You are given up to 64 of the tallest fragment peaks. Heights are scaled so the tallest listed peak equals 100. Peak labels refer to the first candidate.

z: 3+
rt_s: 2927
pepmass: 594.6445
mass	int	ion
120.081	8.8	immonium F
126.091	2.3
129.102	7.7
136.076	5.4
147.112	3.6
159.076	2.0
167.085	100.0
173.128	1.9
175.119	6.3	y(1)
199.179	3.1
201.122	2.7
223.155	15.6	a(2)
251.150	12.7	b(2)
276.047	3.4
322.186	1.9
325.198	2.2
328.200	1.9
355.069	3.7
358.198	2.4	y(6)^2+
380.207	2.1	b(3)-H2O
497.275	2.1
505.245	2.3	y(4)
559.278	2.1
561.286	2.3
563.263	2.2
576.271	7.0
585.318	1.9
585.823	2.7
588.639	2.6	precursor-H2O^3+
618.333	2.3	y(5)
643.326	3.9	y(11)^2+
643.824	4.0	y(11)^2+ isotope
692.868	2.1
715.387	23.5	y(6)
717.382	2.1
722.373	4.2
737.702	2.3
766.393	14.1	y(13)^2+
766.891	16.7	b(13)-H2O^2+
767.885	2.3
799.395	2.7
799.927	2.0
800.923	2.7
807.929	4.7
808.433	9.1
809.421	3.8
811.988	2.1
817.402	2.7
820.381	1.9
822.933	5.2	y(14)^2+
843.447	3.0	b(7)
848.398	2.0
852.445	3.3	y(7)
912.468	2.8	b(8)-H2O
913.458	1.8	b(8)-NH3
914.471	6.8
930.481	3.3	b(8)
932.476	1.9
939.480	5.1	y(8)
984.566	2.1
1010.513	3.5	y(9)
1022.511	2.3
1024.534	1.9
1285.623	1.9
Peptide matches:
#1 HIFVFQASHPLSWGR: 99%
Calculated monoisotopic mass: 1780.9162 Da
Precursor error: -2.5 ppm
From protein: Phosphatidylserine synthase 1 (PTDSS1, P48651)
Neutral mass: 1780.912 Da

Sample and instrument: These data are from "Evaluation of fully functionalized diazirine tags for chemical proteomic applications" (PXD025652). The sample was sourced from Homo sapiens. Proteolytic enzyme: trypsin. The spectra come from Orbitrap Fusion Lumos, and fragmentation was by HCD.